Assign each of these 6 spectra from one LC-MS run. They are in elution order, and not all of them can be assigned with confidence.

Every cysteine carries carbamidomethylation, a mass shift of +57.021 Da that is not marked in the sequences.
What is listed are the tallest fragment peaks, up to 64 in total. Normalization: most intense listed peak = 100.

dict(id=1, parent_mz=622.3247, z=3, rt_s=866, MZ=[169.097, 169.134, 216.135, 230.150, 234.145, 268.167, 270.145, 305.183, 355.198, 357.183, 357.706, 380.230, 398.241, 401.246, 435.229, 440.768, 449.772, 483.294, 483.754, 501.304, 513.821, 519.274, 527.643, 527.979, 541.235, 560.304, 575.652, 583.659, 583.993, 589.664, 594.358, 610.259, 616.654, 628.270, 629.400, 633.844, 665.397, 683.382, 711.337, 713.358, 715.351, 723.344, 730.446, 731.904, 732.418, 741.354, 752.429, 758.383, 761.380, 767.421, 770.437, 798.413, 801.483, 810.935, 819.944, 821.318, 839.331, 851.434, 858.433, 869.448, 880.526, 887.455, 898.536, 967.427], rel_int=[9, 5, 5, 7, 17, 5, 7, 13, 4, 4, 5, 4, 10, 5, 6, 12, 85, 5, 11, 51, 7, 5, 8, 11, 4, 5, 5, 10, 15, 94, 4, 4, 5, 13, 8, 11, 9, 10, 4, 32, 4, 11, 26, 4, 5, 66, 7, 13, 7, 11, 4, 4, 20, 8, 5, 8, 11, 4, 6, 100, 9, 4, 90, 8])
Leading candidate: ADS[+79.9663]RESLKPATKPVASK [85%] or ADSRES[+79.9663]LKPATKPVASK [10%]
The peaks do not settle the modification site.
Matched intensity: 79%; Organism: Mus musculus; Observed mass: 1863.952 Da
Matched peaks for the leading candidate:
m/z 169.097: internal PA
m/z 216.135: y2-H2O
m/z 230.150: internal TK
m/z 234.145: y2
m/z 268.167: internal PVA
m/z 270.145: internal PAT
m/z 305.183: y3
m/z 355.198: internal PVAS
m/z 398.241: internal KPAT
m/z 401.246: y8²⁺
m/z 435.229: b8-H3PO4²⁺
m/z 440.768: y9-H2O²⁺
m/z 449.772: y9²⁺
m/z 483.294: y5-H2O
m/z 483.754: b9-H3PO4²⁺
m/z 501.304: y5
m/z 513.821: y10²⁺
m/z 519.274: b10-H3PO4²⁺
m/z 541.235: b5-H3PO4
m/z 560.304: y15³⁺
m/z 589.664: parent-H3PO4³⁺
m/z 594.358: internal PATKPV
m/z 616.654: parent-NH3³⁺
m/z 628.270: b6-H3PO4
m/z 629.400: y6
m/z 633.844: b12-H3PO4²⁺
m/z 730.446: y7
m/z 731.904: b14-H3PO4²⁺
m/z 741.354: b7-H3PO4
m/z 767.421: b15-H3PO4²⁺
m/z 801.483: y8
m/z 810.935: b16-H3PO4²⁺
m/z 821.318: b7-H2O
m/z 839.331: b7
m/z 869.448: b8-H3PO4
m/z 880.526: y9-H2O
m/z 898.536: y9
m/z 967.427: b8

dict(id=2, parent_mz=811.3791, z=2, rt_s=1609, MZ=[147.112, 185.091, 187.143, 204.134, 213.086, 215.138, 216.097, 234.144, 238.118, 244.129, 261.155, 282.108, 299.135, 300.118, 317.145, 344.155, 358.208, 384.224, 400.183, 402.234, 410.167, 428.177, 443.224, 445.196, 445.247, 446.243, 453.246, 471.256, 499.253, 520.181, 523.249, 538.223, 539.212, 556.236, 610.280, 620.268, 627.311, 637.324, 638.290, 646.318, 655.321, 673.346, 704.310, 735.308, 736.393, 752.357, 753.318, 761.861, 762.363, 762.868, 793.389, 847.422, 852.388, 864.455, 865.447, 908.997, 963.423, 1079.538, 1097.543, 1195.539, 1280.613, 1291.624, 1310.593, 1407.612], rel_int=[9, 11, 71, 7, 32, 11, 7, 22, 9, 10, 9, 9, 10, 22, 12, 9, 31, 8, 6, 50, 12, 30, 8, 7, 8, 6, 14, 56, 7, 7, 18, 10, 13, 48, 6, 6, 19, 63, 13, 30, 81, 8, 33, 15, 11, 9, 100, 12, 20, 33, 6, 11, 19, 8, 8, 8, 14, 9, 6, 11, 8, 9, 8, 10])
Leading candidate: TLPDSQQVPSS[+79.9663]PASK [98%]
Matched intensity: 60%; Organism: Mus musculus; Observed mass: 1620.744 Da
Matched peaks:
m/z 147.112: y1
m/z 185.091: internal PS
m/z 187.143: a2
m/z 213.086: internal PD
m/z 215.138: b2
m/z 216.097: internal SQ
m/z 234.144: y2
m/z 282.108: internal PDS-H2O
m/z 300.118: internal PDS
m/z 344.155: internal SQQ
m/z 384.224: y4-H2O
m/z 402.234: y4
m/z 428.177: internal PDSQ
m/z 443.224: internal SQQV
m/z 453.246: internal QQVP
m/z 471.256: y5-H3PO4
m/z 520.181: internal PSS[+79.9663]PA
m/z 556.236: internal PDSQQ
m/z 655.321: y13-H3PO4²⁺
m/z 704.310: y13²⁺
m/z 735.308: y7-H2O
m/z 752.357: b7-H2O
m/z 753.318: y7
m/z 852.388: y8
m/z 963.423: y9-NH3
m/z 1195.539: y11
m/z 1407.612: y13

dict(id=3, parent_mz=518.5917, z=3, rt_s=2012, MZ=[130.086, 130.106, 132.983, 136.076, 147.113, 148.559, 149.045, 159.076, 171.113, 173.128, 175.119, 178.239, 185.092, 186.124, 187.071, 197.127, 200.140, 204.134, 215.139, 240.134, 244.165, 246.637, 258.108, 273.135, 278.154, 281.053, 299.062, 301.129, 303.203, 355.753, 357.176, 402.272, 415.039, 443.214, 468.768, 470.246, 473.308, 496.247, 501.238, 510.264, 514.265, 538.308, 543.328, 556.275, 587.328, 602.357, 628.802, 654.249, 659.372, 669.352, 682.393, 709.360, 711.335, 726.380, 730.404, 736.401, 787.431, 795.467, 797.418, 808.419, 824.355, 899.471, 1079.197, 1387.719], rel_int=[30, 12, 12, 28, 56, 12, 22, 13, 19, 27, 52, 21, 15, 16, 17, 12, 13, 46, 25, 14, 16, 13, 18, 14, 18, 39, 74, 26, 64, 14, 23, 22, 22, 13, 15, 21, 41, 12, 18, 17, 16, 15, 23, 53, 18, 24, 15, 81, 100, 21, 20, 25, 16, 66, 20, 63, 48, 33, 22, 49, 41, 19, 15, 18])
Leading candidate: KAAS[+79.9663]TDLGAGEAVVGK [75%] or KAAST[+79.9663]DLGAGEAVVGK [20%]
The peaks do not settle the modification site.
Organism: Mus musculus; Observed mass: 1552.753 Da
Matched peaks for the leading candidate:
m/z 130.086: y1-NH3
m/z 147.113: y1
m/z 159.076: internal GE-CO
m/z 171.113: internal LG
m/z 186.124: y2-H2O
m/z 187.071: internal GE
m/z 200.140: b2
m/z 204.134: y2
m/z 258.108: internal AGE
m/z 303.203: y3
m/z 357.176: internal DLGA
m/z 402.272: y4
m/z 473.308: y5
m/z 556.275: b6-H3PO4
m/z 602.357: y6
m/z 654.249: b6
m/z 659.372: y7
m/z 669.352: b7-H3PO4
m/z 726.380: b8-H3PO4
m/z 730.404: y8
m/z 787.431: y9
m/z 797.418: b9-H3PO4
m/z 824.355: b8

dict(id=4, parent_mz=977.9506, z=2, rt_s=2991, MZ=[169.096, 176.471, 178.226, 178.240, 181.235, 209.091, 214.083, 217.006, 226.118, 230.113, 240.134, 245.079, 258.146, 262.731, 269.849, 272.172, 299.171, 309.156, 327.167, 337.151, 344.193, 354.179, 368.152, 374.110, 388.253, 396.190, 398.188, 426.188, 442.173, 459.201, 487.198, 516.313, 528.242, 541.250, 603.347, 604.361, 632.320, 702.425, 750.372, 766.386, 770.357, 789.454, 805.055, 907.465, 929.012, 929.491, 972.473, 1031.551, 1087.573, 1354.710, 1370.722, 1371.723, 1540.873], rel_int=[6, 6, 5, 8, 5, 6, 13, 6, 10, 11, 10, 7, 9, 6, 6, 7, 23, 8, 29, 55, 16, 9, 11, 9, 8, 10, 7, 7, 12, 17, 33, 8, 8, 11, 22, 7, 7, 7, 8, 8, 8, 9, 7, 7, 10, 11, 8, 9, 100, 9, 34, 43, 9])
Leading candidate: S[+79.9663]GSLCPSVPSNSVSQLQK [50%] or SGS[+79.9663]LCPSVPSNSVSQLQK [45%]
The peaks do not settle the modification site.
Organism: Mus musculus; Observed mass: 1953.887 Da
Matched peaks for the leading candidate:
m/z 214.083: b3-H3PO4
m/z 258.146: y2-NH3
m/z 327.167: b4-H3PO4
m/z 388.253: y3
m/z 487.198: b5-H3PO4
m/z 516.313: y4
m/z 603.347: y5
m/z 702.425: y6
m/z 770.357: b8-H3PO4
m/z 789.454: y7
m/z 1087.573: y10
m/z 1370.722: y13
m/z 1371.723: y13 iso1

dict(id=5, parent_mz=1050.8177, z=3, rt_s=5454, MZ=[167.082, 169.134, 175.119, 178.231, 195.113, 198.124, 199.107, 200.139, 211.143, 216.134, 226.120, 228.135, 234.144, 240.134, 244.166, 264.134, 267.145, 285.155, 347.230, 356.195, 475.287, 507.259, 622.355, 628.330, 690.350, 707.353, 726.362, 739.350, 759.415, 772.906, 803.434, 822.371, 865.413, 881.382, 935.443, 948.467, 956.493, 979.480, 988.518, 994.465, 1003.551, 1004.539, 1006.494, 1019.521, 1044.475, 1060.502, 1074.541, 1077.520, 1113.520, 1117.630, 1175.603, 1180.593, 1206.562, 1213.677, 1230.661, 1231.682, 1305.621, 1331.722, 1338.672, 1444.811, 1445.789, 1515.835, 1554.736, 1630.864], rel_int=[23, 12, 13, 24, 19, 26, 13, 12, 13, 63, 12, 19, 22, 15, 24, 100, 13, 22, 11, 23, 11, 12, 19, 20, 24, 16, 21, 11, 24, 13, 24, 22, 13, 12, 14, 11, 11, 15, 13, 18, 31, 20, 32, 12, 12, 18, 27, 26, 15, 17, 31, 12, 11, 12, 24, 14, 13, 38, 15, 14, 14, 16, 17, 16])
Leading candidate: KKSEPSS[+79.9663]PDHGSSAIEQDLAALDAEMTQK [35%] or KKS[+79.9663]EPSSPDHGSSAIEQDLAALDAEMTQK [15%] or KKSEPS[+79.9663]SPDHGSSAIEQDLAALDAEMTQK [15%] or KKSEPSSPDHGSS[+79.9663]AIEQDLAALDAEMTQK [10%]
The peaks do not settle the modification site.
Observed mass: 3149.431 Da
Matched peaks for the leading candidate:
m/z 228.135: b4-H2O²⁺
m/z 507.259: y4
m/z 707.353: y6
m/z 822.371: y7
m/z 865.413: y16-NH3²⁺
m/z 935.443: y8
m/z 1006.494: y9
m/z 1060.502: y10-NH3
m/z 1077.520: y10
m/z 1305.621: y12

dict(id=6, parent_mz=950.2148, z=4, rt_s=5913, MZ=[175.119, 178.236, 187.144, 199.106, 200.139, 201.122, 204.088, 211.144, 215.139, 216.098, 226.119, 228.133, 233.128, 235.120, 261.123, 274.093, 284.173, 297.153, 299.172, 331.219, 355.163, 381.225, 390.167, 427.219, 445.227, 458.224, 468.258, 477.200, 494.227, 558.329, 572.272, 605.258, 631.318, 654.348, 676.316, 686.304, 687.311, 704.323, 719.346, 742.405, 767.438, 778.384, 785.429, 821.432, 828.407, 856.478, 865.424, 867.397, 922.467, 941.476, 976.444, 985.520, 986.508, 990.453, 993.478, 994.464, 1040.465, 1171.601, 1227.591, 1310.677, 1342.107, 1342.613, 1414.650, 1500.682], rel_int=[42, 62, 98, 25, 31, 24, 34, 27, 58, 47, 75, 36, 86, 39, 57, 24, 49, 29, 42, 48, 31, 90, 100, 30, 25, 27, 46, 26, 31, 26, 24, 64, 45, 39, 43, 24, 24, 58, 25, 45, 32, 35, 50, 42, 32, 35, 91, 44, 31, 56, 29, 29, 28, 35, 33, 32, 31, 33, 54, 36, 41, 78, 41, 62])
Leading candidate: TLTEINIAFLPYESQVYSLDSADSFQSFYSPHK [90%]
Matched intensity: 64%; Organism: Mus musculus; Observed mass: 3796.830 Da
Matched peaks:
m/z 187.144: a2
m/z 200.139: internal IN-CO
m/z 201.122: internal SL
m/z 211.144: internal LP
m/z 215.139: b2
m/z 216.098: internal SQ
m/z 226.119: y4-NH3²⁺
m/z 228.133: internal IN
m/z 233.128: internal PY-CO
m/z 235.120: internal PH
m/z 261.123: internal PY
m/z 284.173: y2
m/z 299.172: internal NIA
m/z 381.225: y3
m/z 390.167: internal PYE
m/z 427.219: b4-H2O
m/z 445.227: b4
m/z 458.224: internal TEIN
m/z 468.258: y4
m/z 477.200: internal PYES
m/z 605.258: internal PYESQ
m/z 631.318: y5
m/z 654.348: b6-H2O
m/z 704.323: internal PYESQV
m/z 767.438: b7-H2O
m/z 778.384: y6
m/z 785.429: b7
m/z 856.478: b8
m/z 865.424: y7
m/z 976.444: y8-NH3
m/z 985.520: b9-H2O
m/z 986.508: b9-NH3
m/z 993.478: y8
m/z 1227.591: y10
m/z 1342.613: y11
m/z 1500.682: y13

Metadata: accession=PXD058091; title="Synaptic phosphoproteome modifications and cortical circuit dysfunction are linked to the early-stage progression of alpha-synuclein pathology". This sample is of Mus musculus origin. Digested with trypsin. The instrument was Orbitrap Fusion Lumos, and the fragmentation method was HCD.